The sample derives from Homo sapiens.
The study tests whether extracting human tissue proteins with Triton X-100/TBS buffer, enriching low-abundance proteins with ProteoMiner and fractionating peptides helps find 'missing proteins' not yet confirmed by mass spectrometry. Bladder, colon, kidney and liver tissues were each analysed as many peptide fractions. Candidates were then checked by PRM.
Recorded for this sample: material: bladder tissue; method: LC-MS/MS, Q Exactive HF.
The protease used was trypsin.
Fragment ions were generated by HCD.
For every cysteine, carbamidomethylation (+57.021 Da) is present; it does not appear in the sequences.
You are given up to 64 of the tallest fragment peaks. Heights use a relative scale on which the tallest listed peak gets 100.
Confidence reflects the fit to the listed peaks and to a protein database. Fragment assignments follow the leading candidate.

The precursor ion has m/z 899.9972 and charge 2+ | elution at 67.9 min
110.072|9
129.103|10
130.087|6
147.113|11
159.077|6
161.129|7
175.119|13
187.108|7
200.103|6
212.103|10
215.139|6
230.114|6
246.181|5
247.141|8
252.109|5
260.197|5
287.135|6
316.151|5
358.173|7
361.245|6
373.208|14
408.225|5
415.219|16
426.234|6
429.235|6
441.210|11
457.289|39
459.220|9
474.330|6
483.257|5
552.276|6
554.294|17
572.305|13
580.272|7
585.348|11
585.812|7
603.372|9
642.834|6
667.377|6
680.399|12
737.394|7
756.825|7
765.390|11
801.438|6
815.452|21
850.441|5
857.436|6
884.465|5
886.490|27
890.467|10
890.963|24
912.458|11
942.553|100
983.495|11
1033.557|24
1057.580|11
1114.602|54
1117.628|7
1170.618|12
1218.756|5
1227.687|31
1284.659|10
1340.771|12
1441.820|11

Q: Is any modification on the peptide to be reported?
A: No, nothing to report.

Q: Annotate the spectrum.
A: y1 +R (175.12) | y4 +PGK (457.29) | y5 +Q (585.35) | y8 +PFL (942.55) | y9 +D (1057.58) | y10 +G (1114.60) | y11 +L (1227.69) | y12 +L (1340.77) | y13 +T (1441.82) | b2 +AS (159.08) | b3 +A (230.11) | b4 +Q (358.17) | b5 +T (459.22) | b6 +L (572.31) | b9 +LGD (857.44) | b3-H2O (212.10) | b5-H2O (441.21) | b6-H2O (554.29) | b7-H2O (667.38) | internal AQ (200.10) | internal TL (215.14) | internal SAQ (287.14)

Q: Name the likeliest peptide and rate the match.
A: ASAQTLLGDPFLQPGKR
P(correct): 99%